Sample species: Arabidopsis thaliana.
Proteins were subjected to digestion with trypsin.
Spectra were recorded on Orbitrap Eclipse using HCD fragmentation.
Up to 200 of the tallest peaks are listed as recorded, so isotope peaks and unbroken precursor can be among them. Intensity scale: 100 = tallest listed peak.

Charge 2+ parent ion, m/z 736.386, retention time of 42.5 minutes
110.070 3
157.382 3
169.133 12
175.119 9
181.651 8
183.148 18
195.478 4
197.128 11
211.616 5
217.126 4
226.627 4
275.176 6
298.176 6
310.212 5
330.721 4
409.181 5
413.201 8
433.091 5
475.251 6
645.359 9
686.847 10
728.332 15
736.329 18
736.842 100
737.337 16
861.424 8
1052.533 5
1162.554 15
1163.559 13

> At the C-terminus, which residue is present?
It is lysine (K).

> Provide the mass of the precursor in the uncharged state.
Mass (neutral) 1470.757 Da, computed as (m/z − 1.00728) × 2.

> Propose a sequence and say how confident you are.
VPISDVSEGLAEGAK (confidence 99%)

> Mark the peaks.
a2+	169.133
b2+	197.128
y3+	275.176
int. PIS	298.176
b3+	310.212
int. PISD	413.201
y5+	475.251
y7+	645.359
y14++	686.847
y9+	861.424
y12+	1162.554
y12+ isotope	1163.559

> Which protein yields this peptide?
Acylamino-acid-releasing enzyme (AARE, Q84LM4), residues 497 to 511.

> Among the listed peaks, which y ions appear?
y3, y5, y7, y9, y12 and y14.

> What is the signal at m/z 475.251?
mz=475.251; ion=y5+; description=the last 5 residues (AEGAK), charge 1+